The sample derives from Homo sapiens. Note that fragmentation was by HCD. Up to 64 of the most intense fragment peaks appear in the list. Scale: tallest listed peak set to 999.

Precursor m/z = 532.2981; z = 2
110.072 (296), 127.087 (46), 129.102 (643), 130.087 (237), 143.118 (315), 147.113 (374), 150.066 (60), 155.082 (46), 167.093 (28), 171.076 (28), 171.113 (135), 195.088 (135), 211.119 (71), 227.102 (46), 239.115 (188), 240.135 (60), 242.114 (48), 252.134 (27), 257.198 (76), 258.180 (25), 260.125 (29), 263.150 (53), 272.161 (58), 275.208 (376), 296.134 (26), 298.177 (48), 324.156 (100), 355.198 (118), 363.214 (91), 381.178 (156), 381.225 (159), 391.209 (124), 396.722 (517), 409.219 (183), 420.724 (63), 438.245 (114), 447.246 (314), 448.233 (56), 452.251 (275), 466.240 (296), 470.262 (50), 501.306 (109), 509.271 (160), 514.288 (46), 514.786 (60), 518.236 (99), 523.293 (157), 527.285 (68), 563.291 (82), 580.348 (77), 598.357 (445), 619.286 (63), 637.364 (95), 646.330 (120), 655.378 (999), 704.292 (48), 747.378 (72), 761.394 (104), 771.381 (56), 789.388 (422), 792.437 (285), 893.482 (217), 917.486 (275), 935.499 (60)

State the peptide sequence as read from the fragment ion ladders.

The precursor's neutral mass is 1062.582 Da, given m/z 532.2981 and charge 2+.

y fragments, read from the C-terminus, starting with one water and one proton (19.018):
y1 147.113: +128.095 = K
y2 275.208: +128.095 = K
y4 501.306: +226.098 = tentatively E + P, order unknown
y5 598.357: +97.051 = P
y6 655.378: +57.021 = G
y7 792.437: +137.059 = H
y8 893.482: +101.045 = T
MH+ exceeds the last y ion by 170.11, corresponding to tentatively A + V, or G + L/I, order unknown

b ions, from the N-terminus, starting at a proton (1.007):
b2 171.113: +170.106 = tentatively A + V, or G + L/I, order unknown
b3 272.161: +101.048 = T
b4 409.219: +137.058 = H
b5 466.240: +57.021 = G
b6 563.291: +97.051 = P
b8 789.388: +226.097 = tentatively E + P, order unknown
b9 917.486: +128.098 = K
Gap between the last b ion and the whole peptide (MH+, less water): 128.09 = K

Putting the steps together: (170.106 Da)THGP(226.097 Da)KK. This is not a full sequence.

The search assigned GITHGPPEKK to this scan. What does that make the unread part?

- GI: calculated 170.106, observed 170.106
- PE: calculated 226.095, observed 226.097
The peptide's calculated mass is 1062.582 Da.

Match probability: 0.99
Fragment annotation: y1 (147.11), y2 (275.21), y4 (501.31), y5 (598.36), y6 (655.38), y7 (792.44), y7 2+ (396.72), y8 (893.48), y8 2+ (447.25), b2 (171.11), b3 (272.16), b4 (409.22), b5 (466.24), b6 (563.29), b8 (789.39), b9 (917.49), y1-H2O (129.10), y1-NH3 (130.09), y2-H2O (257.20), y2-NH3 (258.18), y5-H2O (580.35), y6-H2O (637.36), y8-H2O 2+ (438.25), b4-H2O (391.21), b5-H2O (448.23), b8-H2O (771.38), a2 (143.12), a4 (381.23), a8 (761.39), parent-H2O 2+ (523.29), GP-CO internal (127.09), GP internal (155.08), HG-CO internal (167.09), HG internal (195.09), TH-CO internal (211.12), PE internal (227.10), TH internal (239.12), GPP internal (252.13), THG internal (296.13), PPE internal (324.16), PEK internal (355.20), GPPE internal (381.18), PPEK internal (452.25), H immonium (110.07)